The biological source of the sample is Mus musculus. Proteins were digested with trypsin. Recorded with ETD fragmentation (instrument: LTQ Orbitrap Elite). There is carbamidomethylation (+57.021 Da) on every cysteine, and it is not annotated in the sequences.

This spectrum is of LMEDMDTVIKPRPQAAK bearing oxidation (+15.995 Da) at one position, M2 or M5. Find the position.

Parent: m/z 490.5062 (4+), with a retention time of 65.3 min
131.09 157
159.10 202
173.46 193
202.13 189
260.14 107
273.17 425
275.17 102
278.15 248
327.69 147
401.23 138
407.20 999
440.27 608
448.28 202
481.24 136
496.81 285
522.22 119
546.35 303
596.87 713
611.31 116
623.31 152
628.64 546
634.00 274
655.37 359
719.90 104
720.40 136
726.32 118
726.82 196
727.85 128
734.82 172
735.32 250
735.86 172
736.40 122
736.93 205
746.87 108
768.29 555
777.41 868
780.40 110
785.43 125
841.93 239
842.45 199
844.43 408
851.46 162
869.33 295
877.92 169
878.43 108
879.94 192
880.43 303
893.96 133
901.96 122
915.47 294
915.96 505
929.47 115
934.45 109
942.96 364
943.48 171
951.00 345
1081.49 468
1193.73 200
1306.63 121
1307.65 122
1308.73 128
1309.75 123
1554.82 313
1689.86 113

c2 at 278.15, c3 at 407.20 and z14^2 at 777.41 can be matched with the modification on M2, but not with it on M5. Answer: M2 (LM[Oxidation]EDMDTVIKPRPQAAK).

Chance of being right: 0.99
Fragment matches: 131.09 (z1), 202.13 (z2), 273.17 (z3), 278.15 (c2), 327.69 (z6^2), 401.23 (z4), 407.20 (c3), 440.27 (z8^2), 496.81 (z9^2), 522.22 (c4), 546.35 (z10^2), 596.87 (z11^2), 719.90 (z13^2), 720.40 (z13^2+i), 768.29 (c6), 777.41 (z14^2), 780.40 (c13^2), 841.93 (z15^2), 844.43 (c14^2), 869.33 (c7), 879.94 (c15^2), 915.47 (c16^2), 915.96 (c16^2+i), 1081.49 (c9), 1193.73 (z11+H), 1306.63 (c11), 1554.82 (z14+H)